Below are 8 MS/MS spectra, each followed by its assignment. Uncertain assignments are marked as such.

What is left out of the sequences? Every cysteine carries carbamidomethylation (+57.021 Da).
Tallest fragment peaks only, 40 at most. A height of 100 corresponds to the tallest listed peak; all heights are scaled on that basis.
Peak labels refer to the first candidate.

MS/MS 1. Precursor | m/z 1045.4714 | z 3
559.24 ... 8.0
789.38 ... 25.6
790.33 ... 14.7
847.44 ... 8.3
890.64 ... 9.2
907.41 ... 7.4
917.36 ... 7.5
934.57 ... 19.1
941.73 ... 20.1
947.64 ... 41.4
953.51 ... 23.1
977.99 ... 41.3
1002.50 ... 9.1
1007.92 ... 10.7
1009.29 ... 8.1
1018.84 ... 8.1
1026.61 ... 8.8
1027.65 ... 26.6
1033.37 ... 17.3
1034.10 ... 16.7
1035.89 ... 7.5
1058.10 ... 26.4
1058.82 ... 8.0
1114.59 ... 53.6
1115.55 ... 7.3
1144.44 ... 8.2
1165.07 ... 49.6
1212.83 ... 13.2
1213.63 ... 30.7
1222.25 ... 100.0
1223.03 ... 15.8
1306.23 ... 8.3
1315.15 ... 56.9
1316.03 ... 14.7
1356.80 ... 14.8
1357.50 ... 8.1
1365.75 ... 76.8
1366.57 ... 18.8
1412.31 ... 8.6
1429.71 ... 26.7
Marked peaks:
| m/z | ion |
|---|---|
| 789.38 | y8 |
| 917.36 | y9 |
| 847.44 | y16^2 |
| 934.57 | y18^2 |
| 977.99 | y19^2 |
| 1058.10 | y20^2 |
| 1114.59 | y21^2 |
| 1165.07 | y22^2 |
| 1315.15 | y24^2 |
| 1365.75 | y25^2 |
| 1429.71 | y26^2 |
| 953.51 | y26^3 |
| 1007.92 | y27^3 |
| 907.41 | b7 |
| 1009.29 | b17^2 |
| 1306.23 | y24-H2O^2 |
| 1356.80 | y25-H2O^2 |
| 1002.50 | b8-H2O |
| 1222.25 | y23^2 or b21^2 |
| 790.33 | y8+i |
Proposed sequence: IYQTWNTLCSSSDCSDVSIKPSCGPGSK
ID confidence: 0.99
Could also be: none close
PTMs: only the fixed ones | Explained intensity: 66% | Stretches of unproven order: W5-N6, D13-V17, S18-I19, P21-K28

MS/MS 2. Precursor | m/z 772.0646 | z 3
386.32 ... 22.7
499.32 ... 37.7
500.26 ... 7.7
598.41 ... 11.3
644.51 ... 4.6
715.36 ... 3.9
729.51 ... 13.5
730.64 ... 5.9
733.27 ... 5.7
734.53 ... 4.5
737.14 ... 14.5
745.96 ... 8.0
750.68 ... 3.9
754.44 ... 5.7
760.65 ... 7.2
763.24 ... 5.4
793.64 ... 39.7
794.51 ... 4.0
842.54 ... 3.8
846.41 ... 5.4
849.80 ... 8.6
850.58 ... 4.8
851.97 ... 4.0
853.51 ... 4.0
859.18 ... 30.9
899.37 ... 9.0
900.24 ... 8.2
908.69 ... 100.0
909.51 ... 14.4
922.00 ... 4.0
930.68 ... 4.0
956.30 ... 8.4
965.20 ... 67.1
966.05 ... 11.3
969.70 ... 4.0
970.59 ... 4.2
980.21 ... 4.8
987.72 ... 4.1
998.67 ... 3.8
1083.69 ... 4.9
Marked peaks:
| m/z | ion |
|---|---|
| 386.32 | y3 |
| 499.32 | y4 |
| 598.41 | y5 |
| 729.51 | y6 |
| 842.54 | y7 |
| 733.27 | b6 |
| 846.41 | b7 |
| 644.51 | b11^2 |
| 737.14 | b13^2 |
| 793.64 | b14^2 |
| 859.18 | b15^2 |
| 908.69 | b16^2 |
| 965.20 | b17^2 |
| 715.36 | b6-H2O |
| 849.80 | b15-H2O^2 |
| 899.37 | b8-H2O or b16-H2O^2 |
| 956.30 | b17-H2O^2 or y8 |
| 500.26 | y4+i |
| 730.64 | y6+i |
Proposed sequence: EM[Oxidation]VEDIIAEQIANIMVLPNR
ID confidence: 0.90
Could also be: none close
PTMs: oxidation on M2 | Explained intensity: 77% | Stretches of unproven order: E1-I6, A8-I11, A12-N13, P18-R20

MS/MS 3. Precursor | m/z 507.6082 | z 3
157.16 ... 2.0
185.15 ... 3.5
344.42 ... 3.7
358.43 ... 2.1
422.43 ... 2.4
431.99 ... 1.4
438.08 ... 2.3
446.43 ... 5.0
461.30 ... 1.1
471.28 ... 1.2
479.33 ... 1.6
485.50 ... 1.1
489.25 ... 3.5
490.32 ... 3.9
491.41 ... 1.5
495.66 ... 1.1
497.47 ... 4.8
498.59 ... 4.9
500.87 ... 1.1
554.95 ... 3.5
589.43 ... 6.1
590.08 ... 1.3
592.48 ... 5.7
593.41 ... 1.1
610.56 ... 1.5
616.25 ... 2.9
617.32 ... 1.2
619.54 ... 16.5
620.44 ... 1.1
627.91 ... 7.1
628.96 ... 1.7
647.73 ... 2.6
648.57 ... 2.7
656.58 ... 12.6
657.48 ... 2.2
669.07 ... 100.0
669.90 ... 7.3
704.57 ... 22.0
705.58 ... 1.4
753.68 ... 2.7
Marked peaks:
| m/z | ion |
|---|---|
| 497.47 | y7^2 |
| 554.95 | y8^2 |
| 619.54 | y9^2 |
| 669.07 | y10^2 |
| 704.57 | y11^2 |
| 185.15 | b2 |
Proposed sequence: LAVEDWLYDKLR
ID confidence: 0.99
Could also be: none close
PTMs: none | Explained intensity: 60% | Stretches of unproven order: W6-R12

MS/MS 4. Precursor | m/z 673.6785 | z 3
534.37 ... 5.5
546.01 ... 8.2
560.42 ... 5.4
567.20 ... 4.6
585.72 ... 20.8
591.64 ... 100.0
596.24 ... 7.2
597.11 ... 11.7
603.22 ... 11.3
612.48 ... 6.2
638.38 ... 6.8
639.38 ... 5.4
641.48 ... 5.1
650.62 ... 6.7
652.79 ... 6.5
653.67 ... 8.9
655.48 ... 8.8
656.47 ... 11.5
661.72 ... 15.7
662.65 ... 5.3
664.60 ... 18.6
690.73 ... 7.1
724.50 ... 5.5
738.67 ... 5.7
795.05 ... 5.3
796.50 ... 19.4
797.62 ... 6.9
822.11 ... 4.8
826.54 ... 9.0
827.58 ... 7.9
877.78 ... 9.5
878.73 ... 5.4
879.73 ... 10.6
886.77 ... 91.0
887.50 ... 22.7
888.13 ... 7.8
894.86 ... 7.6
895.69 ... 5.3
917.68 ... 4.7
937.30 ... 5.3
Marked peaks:
| m/z | ion |
|---|---|
| 796.50 | y8 |
| 591.64 | y11^2 |
| 656.47 | y12^2 |
| 879.73 | y16^2 |
| 887.50 | b16^2 |
| 797.62 | y8+i |
Proposed sequence: NFPVSYEVTWPPDAIGVK
ID confidence: 0.60
Could also be: none close

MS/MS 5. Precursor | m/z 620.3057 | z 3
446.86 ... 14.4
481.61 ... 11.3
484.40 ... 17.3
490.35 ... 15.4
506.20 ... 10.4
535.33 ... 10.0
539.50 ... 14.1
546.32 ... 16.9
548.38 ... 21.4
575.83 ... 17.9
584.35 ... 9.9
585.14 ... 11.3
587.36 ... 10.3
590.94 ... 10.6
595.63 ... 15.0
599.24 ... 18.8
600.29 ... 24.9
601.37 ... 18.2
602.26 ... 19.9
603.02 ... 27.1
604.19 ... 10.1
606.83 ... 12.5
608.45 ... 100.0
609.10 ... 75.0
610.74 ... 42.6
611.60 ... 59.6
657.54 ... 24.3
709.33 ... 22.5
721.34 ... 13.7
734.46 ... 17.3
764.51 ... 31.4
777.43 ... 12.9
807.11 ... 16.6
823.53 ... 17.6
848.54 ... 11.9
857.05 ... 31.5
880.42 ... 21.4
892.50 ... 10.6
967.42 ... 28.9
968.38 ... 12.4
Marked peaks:
| m/z | ion |
|---|---|
| 546.32 | y5 |
| 709.33 | y6 |
| 823.53 | y7 |
| 880.42 | y8 |
| 967.42 | y9 |
| 484.40 | y9^2 |
| 548.38 | y10^2 |
| 764.51 | b6 |
| 892.50 | b7 |
| 446.86 | b7^2 |
| 490.35 | b8^2 |
| 575.83 | b10^2 |
| 657.54 | b11^2 |
| 721.34 | b12^2 |
| 857.05 | b15^2 |
| 600.29 | b5-NH3 |
| 968.38 | y9+i |
Proposed sequence: KFNNLFQSGNYQEAAK
ID confidence: 0.99
Could also be: none close
PTMs: none | Explained intensity: 39% | Stretches of unproven order: K1-F6, E13-A15

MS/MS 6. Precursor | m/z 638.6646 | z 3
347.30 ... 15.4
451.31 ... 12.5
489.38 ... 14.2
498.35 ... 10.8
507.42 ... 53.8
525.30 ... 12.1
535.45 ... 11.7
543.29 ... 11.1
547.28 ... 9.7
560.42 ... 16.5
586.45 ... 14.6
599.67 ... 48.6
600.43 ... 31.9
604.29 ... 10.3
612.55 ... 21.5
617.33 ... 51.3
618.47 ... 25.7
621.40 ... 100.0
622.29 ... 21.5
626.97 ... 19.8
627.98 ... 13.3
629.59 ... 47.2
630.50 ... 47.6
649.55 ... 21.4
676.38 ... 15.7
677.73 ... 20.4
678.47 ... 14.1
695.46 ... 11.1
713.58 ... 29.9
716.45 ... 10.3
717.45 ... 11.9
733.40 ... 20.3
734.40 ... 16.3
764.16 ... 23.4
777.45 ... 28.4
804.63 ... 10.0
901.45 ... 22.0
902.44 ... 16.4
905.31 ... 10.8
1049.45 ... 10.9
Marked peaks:
| m/z | ion |
|---|---|
| 489.38 | y4 |
| 560.42 | y5 |
| 617.33 | y6 |
| 716.45 | y7 |
| 507.42 | y10^2 |
| 901.45 | b8 |
| 535.45 | b10^2 |
| 599.67 | b11^2 |
| 649.55 | b12^2 |
| 713.58 | b14^2 |
| 764.16 | b15^2 |
| 543.29 | y5-NH3 |
| 804.63 | b16-H2O^2 |
| 451.31 | b4-H2O or b8^2 |
| 498.35 | a5 or y10-H2O^2 |
| 618.47 | y6+i |
| 902.44 | b8+i |
Proposed sequence: VVNRGDPYPAEVGATVNR
ID confidence: 0.90
Could also be: none close
PTMs: none | Explained intensity: 43% | Stretches of unproven order: V1-Y8, P9-A10, V16-R18

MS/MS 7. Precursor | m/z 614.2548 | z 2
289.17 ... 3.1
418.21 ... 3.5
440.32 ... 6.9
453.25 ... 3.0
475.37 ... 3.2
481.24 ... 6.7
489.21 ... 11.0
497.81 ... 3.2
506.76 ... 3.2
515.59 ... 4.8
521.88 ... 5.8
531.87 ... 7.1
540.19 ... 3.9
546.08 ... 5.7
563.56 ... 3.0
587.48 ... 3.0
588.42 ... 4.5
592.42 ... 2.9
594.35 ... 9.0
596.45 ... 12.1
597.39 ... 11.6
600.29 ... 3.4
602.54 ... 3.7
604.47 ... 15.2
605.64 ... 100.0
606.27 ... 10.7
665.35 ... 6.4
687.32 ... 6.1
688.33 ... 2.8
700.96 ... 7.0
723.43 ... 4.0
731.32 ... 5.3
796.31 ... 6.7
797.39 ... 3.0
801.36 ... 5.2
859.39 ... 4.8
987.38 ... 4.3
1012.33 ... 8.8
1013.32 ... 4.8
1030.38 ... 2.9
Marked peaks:
| m/z | ion |
|---|---|
| 453.25 | y3 |
| 796.31 | y6 |
| 1012.33 | y8 |
| 506.76 | y8^2 |
| 546.08 | b5 |
| 289.17 | y2-NH3 |
| 605.64 | p-H2O^2 |
| 797.39 | y6+i |
| 1013.32 | y8+i |
Proposed sequence: TNSENNDFMR
ID confidence: 0.99
Could also be: none close
PTMs: none | Explained intensity: 43% | Stretches of unproven order: T1-N2, S3-E4, N6-D7, F8-R10

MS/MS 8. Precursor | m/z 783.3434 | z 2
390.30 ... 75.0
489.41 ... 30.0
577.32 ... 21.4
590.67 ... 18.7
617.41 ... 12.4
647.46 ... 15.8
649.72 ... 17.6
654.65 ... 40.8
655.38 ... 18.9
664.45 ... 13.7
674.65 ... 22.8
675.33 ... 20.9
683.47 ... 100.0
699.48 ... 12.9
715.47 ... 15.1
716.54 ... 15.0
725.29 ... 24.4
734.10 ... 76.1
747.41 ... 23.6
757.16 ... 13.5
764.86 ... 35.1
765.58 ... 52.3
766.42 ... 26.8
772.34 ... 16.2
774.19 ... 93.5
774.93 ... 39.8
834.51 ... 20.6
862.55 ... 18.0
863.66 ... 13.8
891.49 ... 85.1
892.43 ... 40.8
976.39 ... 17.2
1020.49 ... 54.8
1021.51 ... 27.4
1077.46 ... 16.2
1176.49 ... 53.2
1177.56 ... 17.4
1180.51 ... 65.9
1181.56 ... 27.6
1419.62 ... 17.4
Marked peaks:
| m/z | ion |
|---|---|
| 390.30 | y3 |
| 489.41 | y4 |
| 617.41 | y5 |
| 834.51 | y7 |
| 891.49 | y8 |
| 1020.49 | y9 |
| 1180.51 | y10 |
| 654.65 | y11^2 |
| 683.47 | y12^2 |
| 734.10 | y13^2 |
| 675.33 | b6 |
| 1077.46 | b10 |
| 1176.49 | b11 |
| 1419.62 | b13 |
| 772.34 | b8-NH3 |
| 774.19 | p-H2O^2 |
| 892.43 | y8+i |
| 1021.51 | y9+i |
| 1177.56 | b11+i |
| 1181.56 | y10+i |
Proposed sequence: VTGQCEGGCQVGWK
ID confidence: 0.99
Could also be: none close
PTMs: only the fixed ones | Explained intensity: 67% | Stretches of unproven order: G8-C9, G12-W13

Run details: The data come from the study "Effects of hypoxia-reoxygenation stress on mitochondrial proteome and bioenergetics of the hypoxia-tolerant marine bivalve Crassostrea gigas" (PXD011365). In terms of species, the sample is from Magallana gigas. Proteins were cut into peptides with trypsin. Fragment masses are of low resolution, good to about 0.5 m/z.